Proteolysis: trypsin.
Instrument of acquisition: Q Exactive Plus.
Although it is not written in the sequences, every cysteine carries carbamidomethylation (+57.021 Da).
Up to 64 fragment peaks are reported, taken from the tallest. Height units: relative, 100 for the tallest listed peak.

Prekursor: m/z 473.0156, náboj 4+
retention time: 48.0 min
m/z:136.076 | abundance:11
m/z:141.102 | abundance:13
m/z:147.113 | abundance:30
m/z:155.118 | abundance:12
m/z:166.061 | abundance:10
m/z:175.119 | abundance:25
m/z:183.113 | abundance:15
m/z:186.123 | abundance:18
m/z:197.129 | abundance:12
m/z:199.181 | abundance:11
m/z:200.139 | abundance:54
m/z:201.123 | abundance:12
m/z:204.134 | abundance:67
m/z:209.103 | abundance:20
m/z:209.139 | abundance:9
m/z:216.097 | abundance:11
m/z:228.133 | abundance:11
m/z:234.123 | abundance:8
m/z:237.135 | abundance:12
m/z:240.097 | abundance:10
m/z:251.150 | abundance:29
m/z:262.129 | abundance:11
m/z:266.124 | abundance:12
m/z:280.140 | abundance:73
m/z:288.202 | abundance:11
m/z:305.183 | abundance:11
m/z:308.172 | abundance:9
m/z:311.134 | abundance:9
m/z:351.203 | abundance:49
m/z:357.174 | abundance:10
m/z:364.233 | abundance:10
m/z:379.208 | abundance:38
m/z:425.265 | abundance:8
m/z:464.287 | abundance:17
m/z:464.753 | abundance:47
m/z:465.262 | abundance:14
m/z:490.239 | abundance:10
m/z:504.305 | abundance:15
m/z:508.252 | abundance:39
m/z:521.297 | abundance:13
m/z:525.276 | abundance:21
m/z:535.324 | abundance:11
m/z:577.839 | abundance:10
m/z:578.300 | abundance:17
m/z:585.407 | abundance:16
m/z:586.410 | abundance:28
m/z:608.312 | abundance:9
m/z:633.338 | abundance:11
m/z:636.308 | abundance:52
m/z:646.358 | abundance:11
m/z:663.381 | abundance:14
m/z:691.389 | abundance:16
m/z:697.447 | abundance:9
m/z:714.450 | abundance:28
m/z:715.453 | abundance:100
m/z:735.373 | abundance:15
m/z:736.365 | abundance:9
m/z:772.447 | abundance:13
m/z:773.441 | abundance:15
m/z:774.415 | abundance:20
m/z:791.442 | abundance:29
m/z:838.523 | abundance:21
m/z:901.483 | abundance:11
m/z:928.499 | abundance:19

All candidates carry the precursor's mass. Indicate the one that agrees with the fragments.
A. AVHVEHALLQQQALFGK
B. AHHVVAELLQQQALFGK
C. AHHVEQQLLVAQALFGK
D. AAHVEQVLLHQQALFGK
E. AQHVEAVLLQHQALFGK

Answer D: AAHVEQVLLHQQALFGK. Matched fragment ions of the b and y series: 8 for A, 10 for B, 8 for C, 16 for D and 12 for E.

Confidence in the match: 99%
Fragment matches: y1 (147.113), y2 (204.134), y3 (351.203), y4 (464.287), y5 (535.324), y6 (663.381), y7 (791.442), y8 (928.499), y8 2+ (464.753), y9 2+ (521.297), y10 2+ (577.839), b3 (280.140), b4 (379.208), b5 (508.252), b6 (636.308), b7 (735.373), y2-H2O (186.123), y6-NH3 (646.358), y7-NH3 (774.415), b3-H2O (262.129), b5-H2O (490.239), a6 (608.312), internal-QV-CO (200.139), internal-AH (209.103), internal-HV-CO (209.139), internal-QV (228.133), internal-HV (237.135), internal-LH (251.150), internal-HQ (266.124), internal-AHV (308.172), internal-VEQ (357.174), internal-LLH (364.233)